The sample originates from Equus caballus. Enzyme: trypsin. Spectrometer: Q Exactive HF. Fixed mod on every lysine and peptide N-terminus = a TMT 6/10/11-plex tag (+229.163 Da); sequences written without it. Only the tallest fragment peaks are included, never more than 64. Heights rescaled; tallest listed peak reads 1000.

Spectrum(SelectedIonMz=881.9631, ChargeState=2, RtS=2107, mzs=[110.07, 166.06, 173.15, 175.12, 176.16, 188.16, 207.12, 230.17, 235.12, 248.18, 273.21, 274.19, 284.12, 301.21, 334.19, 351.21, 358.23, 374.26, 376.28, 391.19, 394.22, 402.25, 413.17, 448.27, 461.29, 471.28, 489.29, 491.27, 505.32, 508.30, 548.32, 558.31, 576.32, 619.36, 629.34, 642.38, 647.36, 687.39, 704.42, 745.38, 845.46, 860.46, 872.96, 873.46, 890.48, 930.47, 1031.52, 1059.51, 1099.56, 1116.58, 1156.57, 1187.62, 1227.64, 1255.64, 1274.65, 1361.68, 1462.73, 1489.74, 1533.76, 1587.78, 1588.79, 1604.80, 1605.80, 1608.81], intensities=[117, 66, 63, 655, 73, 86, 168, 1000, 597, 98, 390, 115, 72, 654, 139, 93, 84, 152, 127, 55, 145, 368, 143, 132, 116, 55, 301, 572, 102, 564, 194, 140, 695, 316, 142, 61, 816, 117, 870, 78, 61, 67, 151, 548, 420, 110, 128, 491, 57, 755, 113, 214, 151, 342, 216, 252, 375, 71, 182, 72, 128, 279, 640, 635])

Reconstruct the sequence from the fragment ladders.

The precursor, m/z 881.9631 with charge state 2+, has neutral mass 1761.912 Da.

Take water plus a proton (19.018) as the start and read the y series from the C-terminus:
y1 175.12: +156.10 = R
y2 274.19: +99.07 = V
y4 508.30: +234.11 = a gap consistent with A + Y, or F + S, or H + P
y6 704.42: +196.12 = a gap consistent with P + V
y 890.48: +186.06 = a gap consistent with W, or A + D, or E + G
y 1116.58: +226.10 = a gap consistent with E + P
y 1187.62: +71.04 = A
y 1274.65: +87.03 = S
y 1361.68: +87.03 = S
y 1462.73: +101.05 = T
From the end of the y ladder to the whole peptide (MH+): 300.19 = A with the terminal +229.16

We read the b series from the N-terminus, starting from a proton (1.007):
b1 301.21: +300.20 = A with the terminal +229.16
b2 402.25: +101.04 = T
b3 489.29: +87.04 = S
b4 576.32: +87.03 = S
b5 647.36: +71.04 = A
b7 873.46: +226.10 = a gap consistent with E + P
b8 930.47: +57.01 = G
b9 1059.51: +129.04 = E
b10 1156.57: +97.06 = P
b11 1255.64: +99.07 = V
b13 1489.74: +234.10 = a gap consistent with A + Y, or F + S, or H + P
Going from the last b ion to the whole peptide (MH+ minus water): 255.17 = a gap consistent with R + V

So far the sequence reads ATSSA[226.10 Da]GEPV[234.10 Da]VR, with masses in place of the unread parts.

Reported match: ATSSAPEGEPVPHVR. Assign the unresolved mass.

226.10 = PE (calculated 226.095)
234.10 = PH (calculated 234.112)
The peptide's calculated mass is 1761.921 Da.

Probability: 99%
Labelled peaks:
110.07,imm(H)
175.12,y1
207.12,PH-CO internal
230.17,whole tag
235.12,PH internal
273.21,a1
274.19,y2
284.12,PEG internal
301.21,b1
334.19,VPH internal
374.26,a2
394.22,y3-NH3
402.25,b2
413.17,PEGE internal
461.29,a3
471.28,b3-H2O
489.29,b3
491.27,y4-NH3
508.30,y4
548.32,a4
558.31,b4-H2O
576.32,b4
619.36,a5
629.34,b5-H2O
647.36,b5
687.39,y6-NH3
704.42,y6
745.38,b13++
845.46,a7
872.96,precursor-H2O++
873.46,b7
890.48,y8
930.47,b8
1031.52,a9
1059.51,b9
1099.56,y10-NH3
1116.58,y10
1156.57,b10
1187.62,y11
1227.64,a11
1255.64,b11
1274.65,y12
1361.68,y13
1462.73,y14
1489.74,b13